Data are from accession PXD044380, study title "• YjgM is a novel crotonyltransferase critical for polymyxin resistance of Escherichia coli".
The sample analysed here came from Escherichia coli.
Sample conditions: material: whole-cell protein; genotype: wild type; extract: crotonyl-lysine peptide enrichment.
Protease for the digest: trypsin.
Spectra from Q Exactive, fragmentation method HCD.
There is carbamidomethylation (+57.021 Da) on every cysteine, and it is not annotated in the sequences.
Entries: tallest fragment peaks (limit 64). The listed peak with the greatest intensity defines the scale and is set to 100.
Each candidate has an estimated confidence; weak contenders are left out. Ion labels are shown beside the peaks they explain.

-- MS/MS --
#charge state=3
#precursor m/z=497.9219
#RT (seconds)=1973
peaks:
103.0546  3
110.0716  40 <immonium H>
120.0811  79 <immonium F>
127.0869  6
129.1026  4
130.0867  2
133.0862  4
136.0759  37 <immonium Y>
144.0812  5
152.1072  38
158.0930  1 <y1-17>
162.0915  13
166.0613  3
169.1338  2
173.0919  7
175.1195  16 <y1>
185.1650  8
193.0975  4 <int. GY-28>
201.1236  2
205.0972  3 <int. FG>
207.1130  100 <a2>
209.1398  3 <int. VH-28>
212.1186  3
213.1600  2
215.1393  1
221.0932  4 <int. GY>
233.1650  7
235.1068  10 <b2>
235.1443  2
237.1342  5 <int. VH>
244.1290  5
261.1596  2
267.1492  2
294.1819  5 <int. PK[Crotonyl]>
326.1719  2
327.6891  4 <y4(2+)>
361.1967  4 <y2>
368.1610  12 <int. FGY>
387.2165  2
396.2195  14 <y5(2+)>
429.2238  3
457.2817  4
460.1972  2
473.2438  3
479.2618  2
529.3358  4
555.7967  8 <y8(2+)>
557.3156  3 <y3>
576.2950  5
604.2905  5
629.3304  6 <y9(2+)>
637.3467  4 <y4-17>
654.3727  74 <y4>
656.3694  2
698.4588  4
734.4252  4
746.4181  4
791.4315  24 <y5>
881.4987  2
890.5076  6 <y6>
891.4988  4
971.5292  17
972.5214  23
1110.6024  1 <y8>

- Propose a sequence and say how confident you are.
  SFFGYVHPK[Crotonyl]WR (confidence 99%)

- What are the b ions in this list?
  b2.